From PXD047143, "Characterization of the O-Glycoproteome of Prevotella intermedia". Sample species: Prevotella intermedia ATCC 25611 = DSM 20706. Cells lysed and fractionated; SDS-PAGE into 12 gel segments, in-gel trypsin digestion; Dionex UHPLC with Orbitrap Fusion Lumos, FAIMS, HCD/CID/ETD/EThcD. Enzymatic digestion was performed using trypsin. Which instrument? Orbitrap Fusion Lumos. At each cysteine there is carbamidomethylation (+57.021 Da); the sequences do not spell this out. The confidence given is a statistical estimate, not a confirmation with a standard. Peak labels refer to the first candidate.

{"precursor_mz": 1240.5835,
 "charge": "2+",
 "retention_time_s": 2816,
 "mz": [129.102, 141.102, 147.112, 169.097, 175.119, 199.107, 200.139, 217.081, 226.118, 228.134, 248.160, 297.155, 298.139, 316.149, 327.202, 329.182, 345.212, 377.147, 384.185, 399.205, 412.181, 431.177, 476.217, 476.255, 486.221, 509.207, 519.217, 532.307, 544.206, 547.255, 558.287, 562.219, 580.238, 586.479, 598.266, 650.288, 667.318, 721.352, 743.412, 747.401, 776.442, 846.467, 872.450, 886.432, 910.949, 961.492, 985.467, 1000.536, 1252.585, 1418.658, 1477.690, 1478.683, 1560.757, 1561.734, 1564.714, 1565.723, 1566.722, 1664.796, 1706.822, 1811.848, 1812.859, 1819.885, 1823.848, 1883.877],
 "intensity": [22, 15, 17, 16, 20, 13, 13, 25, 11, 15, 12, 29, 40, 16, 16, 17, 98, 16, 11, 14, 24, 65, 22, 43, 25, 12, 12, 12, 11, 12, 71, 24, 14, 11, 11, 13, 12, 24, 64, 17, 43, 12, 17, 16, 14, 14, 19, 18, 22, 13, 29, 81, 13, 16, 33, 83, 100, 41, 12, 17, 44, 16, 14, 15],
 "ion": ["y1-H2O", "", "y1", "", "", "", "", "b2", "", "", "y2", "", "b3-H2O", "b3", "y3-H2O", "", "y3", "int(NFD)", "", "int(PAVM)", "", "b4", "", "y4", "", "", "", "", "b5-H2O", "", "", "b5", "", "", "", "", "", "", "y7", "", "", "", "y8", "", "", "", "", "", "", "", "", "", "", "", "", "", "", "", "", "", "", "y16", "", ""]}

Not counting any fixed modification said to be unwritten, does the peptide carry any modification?
No.

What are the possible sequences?
DTVDMVNNFDDTLKEPAVMPTK 0.99

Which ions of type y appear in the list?
y1, y2, y3, y4, y7, y8 and y16.

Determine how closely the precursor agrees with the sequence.
From the calculated m/z, 1240.5878, an error of -3.5 ppm follows.